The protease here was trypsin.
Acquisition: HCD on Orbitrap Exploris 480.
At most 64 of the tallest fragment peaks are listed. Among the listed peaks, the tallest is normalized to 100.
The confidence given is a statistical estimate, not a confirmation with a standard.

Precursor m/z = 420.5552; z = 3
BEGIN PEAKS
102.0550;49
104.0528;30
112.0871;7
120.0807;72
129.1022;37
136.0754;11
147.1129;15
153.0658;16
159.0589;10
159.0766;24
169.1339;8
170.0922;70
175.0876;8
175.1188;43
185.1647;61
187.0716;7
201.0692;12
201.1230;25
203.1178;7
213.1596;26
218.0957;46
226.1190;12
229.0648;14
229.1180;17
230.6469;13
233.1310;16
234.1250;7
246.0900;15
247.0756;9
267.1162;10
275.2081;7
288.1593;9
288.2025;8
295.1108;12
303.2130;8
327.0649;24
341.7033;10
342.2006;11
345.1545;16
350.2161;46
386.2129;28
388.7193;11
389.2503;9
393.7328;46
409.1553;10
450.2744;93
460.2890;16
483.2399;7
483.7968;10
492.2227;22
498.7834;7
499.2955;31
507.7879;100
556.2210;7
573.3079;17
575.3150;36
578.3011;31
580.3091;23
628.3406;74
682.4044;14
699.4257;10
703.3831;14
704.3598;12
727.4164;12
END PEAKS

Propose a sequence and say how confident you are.
#1 NMDLSPTGIRR (very high, 99%)

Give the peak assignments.
104.0528	immonium M
112.0871	immonium R-NH3
175.1188	y1
218.0957	a2
229.0648	b2-NH3
246.0900	b2
341.7033	y6-NH3(2+)
350.2161	y6(2+)
393.7328	y7(2+)
450.2744	y8(2+)
498.7834	y9-H2O(2+)
507.7879	y9(2+)
573.3079	y10(2+)
682.4044	y6-NH3
699.4257	y6
Another precursor seems to contribute: M(ox)FNFEDANKK (3+, m/z 420.53): y1 147.1129, y2 275.2081, b2 295.1108, y3 389.2503, b3 409.1553, y4 460.2890, b4 556.2210, y5 575.3150, y6 704.3598